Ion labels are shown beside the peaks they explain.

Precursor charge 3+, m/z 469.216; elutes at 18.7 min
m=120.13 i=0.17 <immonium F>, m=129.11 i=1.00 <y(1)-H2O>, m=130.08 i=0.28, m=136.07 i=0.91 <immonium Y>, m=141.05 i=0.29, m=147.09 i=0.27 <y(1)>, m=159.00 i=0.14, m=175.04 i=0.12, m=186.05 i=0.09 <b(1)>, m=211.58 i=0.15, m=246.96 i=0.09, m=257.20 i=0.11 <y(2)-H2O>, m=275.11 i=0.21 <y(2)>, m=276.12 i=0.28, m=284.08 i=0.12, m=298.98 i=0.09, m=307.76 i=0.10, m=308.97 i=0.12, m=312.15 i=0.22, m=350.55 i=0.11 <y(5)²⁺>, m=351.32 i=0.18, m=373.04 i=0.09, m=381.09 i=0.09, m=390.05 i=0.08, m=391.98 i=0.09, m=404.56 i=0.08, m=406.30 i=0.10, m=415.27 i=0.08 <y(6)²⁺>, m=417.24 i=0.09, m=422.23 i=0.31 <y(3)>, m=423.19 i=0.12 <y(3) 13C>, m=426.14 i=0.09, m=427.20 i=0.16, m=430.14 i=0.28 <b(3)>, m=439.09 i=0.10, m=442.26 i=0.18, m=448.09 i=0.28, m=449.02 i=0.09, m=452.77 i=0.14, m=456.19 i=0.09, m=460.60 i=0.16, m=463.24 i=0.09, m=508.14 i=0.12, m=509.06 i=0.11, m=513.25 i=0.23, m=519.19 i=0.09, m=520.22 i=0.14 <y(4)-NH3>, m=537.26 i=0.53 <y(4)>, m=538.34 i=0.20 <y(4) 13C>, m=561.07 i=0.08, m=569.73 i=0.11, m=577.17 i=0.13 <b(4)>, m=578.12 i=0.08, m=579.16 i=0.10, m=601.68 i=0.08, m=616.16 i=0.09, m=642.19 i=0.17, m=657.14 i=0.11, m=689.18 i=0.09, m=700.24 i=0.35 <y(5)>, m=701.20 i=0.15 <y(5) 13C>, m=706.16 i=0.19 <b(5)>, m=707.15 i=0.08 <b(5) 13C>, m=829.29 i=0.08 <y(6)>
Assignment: [Carbamidomethyl]-KEDM[Oxidation]EYDFKK, probability 0.55; alternatively KE[Carbamidomethyl]DM[Oxidation]EYDFKK, probability 0.20; alternatively KED[Carbamidomethyl]M[Oxidation]EYDFKK, probability 0.10
The doubt is over which residue is modified.

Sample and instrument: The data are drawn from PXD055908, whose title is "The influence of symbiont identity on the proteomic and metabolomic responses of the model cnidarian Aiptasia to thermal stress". The sample was sourced from Exaiptasia diaphana. Sample conditions: material: host tissue fraction (symbionts removed). Proteins were subjected to digestion with trypsin. MS2 spectra: HCD, acquired on Orbitrap Fusion Lumos. Expect fragment mass errors of up to 0.5 m/z.